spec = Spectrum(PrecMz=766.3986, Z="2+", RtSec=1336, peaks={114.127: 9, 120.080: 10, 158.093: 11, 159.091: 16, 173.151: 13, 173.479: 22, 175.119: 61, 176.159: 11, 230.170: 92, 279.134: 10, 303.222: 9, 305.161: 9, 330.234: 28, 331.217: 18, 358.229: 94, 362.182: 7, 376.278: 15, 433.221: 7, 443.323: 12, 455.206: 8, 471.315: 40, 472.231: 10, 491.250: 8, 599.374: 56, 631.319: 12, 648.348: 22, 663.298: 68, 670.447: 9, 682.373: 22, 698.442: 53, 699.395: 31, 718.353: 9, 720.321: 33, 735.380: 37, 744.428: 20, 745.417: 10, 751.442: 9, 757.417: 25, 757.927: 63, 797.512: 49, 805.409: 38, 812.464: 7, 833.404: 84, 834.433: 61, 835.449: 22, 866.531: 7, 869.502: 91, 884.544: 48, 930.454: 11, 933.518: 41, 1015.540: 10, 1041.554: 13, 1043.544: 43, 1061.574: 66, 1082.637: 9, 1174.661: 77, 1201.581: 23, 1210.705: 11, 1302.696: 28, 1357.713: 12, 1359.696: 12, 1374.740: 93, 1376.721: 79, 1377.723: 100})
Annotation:
m/z 175.119: y1 +R
m/z 699.395: y5
m/z 869.502: y7 +GI
m/z 1041.554: y9 +GD
m/z 1201.581: y10 +C(+57.02)
m/z 331.217: b1 +(+229.16)-T
m/z 491.250: b2 +C(+57.02)
m/z 663.298: b4 +GD
m/z 720.321: b5 +G
m/z 833.404: b6 +I
m/z 930.454: b7 +P
m/z 1043.544: b8 +I
m/z 158.093: y1-NH3
m/z 472.231: y3-NH3
m/z 682.373: y5-NH3
m/z 303.222: a1
m/z 805.409: a6
m/z 1015.540: a8
m/z 159.091: imm. W
m/z 230.170: intact tag
Likeliest peptide: (+229.16)-TC(+57.02)GDGIPIWQR, high, 99%
Elemental formula: C64[13C]4H107N18[15N]O19S
Precursor error: +0.7 ppm
Cleavages seen: 8 of 10
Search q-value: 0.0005
Protein's organism: Chlamydomonas reinhardtii
Observed mass: 1530.783 Da
Residues whose order the peaks leave open: G3-D4, W9-Q10
Further peaks fit a co-eluting peptide: (+229.16)-QIQVVSPTAGFR/2 at m/z 766.44, with b2 471.315, b3 599.374, y6 648.348, b4 698.442, y7 735.380, b5 797.512, b6 884.544, y9 933.518, y10 1061.574, b8 1082.637, y11 1174.661, b10 1210.705

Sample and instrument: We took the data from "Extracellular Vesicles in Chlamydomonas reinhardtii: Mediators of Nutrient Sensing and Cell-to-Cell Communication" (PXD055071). The material is from Chlamydomonas reinhardtii. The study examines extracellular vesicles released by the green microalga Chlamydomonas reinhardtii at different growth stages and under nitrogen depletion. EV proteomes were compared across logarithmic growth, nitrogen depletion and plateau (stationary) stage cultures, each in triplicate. Recorded for this sample: material: extracellular vesicles from culture medium. The digest was prepared with trypsin. Tandem mass spectra were obtained on Orbitrap Fusion by means of HCD fragmentation.